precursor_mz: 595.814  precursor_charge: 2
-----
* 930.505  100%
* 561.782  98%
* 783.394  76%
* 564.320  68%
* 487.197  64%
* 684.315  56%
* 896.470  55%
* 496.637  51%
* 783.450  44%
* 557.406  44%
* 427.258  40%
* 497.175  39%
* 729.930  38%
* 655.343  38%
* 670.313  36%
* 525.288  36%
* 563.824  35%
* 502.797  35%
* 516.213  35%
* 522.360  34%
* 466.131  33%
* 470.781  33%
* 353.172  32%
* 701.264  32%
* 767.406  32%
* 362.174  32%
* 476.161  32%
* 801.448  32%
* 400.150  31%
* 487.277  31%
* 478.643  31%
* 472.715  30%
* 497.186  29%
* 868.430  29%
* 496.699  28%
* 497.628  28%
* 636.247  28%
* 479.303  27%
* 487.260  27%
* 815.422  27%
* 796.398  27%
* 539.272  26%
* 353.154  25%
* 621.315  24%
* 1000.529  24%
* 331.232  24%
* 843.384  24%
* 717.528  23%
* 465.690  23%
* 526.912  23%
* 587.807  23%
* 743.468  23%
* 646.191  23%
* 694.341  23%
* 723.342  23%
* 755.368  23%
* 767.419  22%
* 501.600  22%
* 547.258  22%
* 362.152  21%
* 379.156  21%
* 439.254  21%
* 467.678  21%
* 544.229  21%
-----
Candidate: M(ox)LEEDLLALK
Estimated confidence: 90%
Mods: oxidation on M1; Share of listed intensity explained: 13%; Bonds covered: 3 of 9; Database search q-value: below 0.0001; Precursor neutral mass: 1189.613 Da
Identified fragments:
* 331.232 = y3
* 362.174 = a3
* 557.406 = y5
* 563.824 = precursor-CH4SO²⁺
* 783.450 = y7-H2O
* 930.505 = y8

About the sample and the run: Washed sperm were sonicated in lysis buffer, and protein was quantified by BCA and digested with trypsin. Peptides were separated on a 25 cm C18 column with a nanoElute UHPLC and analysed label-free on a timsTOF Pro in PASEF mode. The sample: organism: Macaca fascicularis; material: sperm. Digested with trypsin. The instrument was timsTOF Pro.